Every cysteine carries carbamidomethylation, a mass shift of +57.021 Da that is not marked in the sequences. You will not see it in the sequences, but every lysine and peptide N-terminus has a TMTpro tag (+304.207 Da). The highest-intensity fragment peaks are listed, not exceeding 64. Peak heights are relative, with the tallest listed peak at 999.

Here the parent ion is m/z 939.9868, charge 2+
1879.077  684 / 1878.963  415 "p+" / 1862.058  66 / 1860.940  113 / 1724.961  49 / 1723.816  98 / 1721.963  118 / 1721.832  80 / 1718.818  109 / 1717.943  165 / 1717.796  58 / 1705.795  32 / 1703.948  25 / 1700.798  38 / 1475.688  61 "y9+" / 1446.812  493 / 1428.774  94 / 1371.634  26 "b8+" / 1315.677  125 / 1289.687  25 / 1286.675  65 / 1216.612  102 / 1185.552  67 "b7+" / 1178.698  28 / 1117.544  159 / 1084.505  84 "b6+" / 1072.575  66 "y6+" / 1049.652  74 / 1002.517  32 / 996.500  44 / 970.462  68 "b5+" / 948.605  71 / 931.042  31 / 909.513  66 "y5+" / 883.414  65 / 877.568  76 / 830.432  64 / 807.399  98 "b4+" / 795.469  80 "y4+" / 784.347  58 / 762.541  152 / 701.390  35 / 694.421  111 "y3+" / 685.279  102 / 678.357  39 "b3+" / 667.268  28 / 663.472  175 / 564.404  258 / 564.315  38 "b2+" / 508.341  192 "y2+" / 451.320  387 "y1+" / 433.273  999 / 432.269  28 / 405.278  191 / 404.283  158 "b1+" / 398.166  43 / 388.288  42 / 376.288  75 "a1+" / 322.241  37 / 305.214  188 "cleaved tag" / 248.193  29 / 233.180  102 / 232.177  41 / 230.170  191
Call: VCNEYNTWGK
Match confidence: 99%
Precursor error: -0.0 ppm
Explained intensity: 28%
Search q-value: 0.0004
Order not shown by the fragments: none

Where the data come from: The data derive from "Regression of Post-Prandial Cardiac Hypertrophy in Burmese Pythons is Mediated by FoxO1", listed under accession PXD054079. Sample origin: Python bivittatus. Sample conditions: material: heart ventricle tissue; mixed: pooled feeding timepoints (TMT multiplex). The peptides result from digestion with trypsin. Instrument | Q Exactive HF-X. Note that fragments of known charge are reported as if singly charged.